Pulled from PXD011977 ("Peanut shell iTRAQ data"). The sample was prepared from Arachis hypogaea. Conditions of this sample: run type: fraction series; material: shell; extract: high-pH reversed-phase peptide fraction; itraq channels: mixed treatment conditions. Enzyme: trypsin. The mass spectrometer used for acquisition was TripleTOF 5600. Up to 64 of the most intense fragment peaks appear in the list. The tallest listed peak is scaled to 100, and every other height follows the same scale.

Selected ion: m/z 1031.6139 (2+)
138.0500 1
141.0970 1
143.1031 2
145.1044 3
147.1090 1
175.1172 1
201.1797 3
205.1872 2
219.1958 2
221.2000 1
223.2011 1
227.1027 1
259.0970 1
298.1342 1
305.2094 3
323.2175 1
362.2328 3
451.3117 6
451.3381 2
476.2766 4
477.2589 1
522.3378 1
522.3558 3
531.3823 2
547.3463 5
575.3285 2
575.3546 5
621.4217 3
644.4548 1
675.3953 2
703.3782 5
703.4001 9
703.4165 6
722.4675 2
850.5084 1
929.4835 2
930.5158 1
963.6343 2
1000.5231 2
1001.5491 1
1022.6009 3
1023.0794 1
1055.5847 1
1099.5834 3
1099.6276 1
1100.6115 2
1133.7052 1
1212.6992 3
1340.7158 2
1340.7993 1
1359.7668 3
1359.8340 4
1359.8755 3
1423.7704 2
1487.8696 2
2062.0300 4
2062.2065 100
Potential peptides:
- [iTRAQ8plex]-GNVQPEAVLQTVAK[iTRAQ8plex] | 0.99
Elemental formula: C77[13C]14H156N24[15N]2O27
Theoretical neutral mass: 2061.2044 Da
Matched intensity: 70%
Observed mass: 2061.213 Da
Fragment annotation: whole tag (305.2094), b1 (362.2328), y1 (451.3117), b2 (476.2766), y2 (522.3558), a3 (547.3463), b3 (575.3546), y3 (621.4217), b4 (703.4001), y4 (722.4675), b6 (929.4835), b7 (1000.5231), parent-H2O++ (1022.6009), parent-NH3++ (1023.0794), b8 (1099.5834), y8 (1133.7052), b9 (1212.6992), y10 (1359.8340), b11-H2O (1423.7704), y11 (1487.8696), parent (2062.2065)